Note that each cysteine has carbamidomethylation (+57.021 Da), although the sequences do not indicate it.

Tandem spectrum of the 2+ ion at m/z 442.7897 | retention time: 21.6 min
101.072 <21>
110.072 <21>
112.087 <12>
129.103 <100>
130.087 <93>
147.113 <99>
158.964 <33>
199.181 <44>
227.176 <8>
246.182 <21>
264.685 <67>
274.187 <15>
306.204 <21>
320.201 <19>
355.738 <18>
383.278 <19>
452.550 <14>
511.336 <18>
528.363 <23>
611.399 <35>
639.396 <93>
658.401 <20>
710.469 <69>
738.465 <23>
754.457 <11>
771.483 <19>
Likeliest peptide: LLRQQVK
Match confidence: very strong
Other candidates: none found
Modifications: none; Formula: C39H73N13O10; Monoisotopic mass: 883.5603 Da; Precursor mass error: +5.1 ppm; Share of listed intensity explained: 77%; Bond coverage: 6 of 6; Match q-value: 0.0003; Precursor neutral mass: 883.565 Da; Specificity: one end was not made by the enzyme
Labelled peaks: 147.113 [y1], 246.182 [y2], 658.401 [y5], 771.483 [y6], 227.176 [b2], 383.278 [b3], 511.336 [b4], 639.396 [b5], 320.201 [b5²⁺], 738.465 [b6], 129.103 [y1-H2O], 130.087 [y1-NH3], 754.457 [y6-NH3], 199.181 [a2], 611.399 [a5], 710.469 [a6], 101.072 [immonium Q], 112.087 [immonium R-NH3]

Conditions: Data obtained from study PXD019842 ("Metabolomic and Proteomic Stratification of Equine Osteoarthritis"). Biological source: Equus caballus. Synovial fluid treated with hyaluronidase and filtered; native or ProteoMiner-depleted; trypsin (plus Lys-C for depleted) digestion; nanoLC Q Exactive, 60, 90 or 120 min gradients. Experimental condition: material: synovial fluid; extract: ProteoMiner depleted. Cleavage enzyme: trypsin. Instrument = Q Exactive.